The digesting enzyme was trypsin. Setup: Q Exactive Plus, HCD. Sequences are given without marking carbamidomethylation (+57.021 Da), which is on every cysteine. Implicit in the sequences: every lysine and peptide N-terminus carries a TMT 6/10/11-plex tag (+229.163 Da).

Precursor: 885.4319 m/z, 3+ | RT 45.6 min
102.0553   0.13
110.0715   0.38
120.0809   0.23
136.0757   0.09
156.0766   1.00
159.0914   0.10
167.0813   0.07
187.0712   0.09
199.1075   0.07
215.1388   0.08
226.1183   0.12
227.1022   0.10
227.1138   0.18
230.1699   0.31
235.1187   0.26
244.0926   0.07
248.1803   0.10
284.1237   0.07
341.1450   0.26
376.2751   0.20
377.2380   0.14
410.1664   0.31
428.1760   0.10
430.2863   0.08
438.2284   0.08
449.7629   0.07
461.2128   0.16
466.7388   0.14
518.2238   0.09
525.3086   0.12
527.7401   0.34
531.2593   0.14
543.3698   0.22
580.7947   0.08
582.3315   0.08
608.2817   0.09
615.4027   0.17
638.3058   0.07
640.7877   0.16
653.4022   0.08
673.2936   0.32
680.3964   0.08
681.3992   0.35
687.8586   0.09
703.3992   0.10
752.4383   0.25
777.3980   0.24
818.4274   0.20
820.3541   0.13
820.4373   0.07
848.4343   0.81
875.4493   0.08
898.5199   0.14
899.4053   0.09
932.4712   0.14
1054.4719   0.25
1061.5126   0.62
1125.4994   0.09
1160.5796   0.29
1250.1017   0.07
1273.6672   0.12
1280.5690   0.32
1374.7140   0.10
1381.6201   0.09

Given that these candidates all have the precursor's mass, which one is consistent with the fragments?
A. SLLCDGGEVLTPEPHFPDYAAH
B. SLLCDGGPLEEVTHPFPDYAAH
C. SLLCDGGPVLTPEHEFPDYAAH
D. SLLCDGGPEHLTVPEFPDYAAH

Result: A, SLLCDGGEVLTPEPHFPDYAAH.

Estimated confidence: 99%
Peaks accounted for: [(156.0766, "y1"), (227.1138, "y2"), (461.2128, "y4"), (673.2936, "y6"), (820.3541, "y7"), (1054.4719, "y9"), (527.7401, "y9(2+)"), (1280.5690, "y11"), (640.7877, "y11(2+)"), (1381.6201, "y12"), (430.2863, "b2"), (543.3698, "b3"), (703.3992, "b4"), (818.4274, "b5"), (875.4493, "b6"), (932.4712, "b7"), (1061.5126, "b8"), (1160.5796, "b9"), (1273.6672, "b10"), (1374.7140, "b11"), (1250.1017, "b21(2+)"), (187.0712, "GE internal"), (199.1075, "TP internal"), (215.1388, "LT internal"), (227.1022, "PE internal"), (235.1187, "PH internal"), (244.0926, "GGE internal"), (518.2238, "PDYAA internal"), (608.2817, "PEPHF internal"), (102.0553, "immonium E"), (110.0715, "immonium H"), (120.0809, "immonium F"), (136.0757, "immonium Y"), (230.1699, "tag ion")]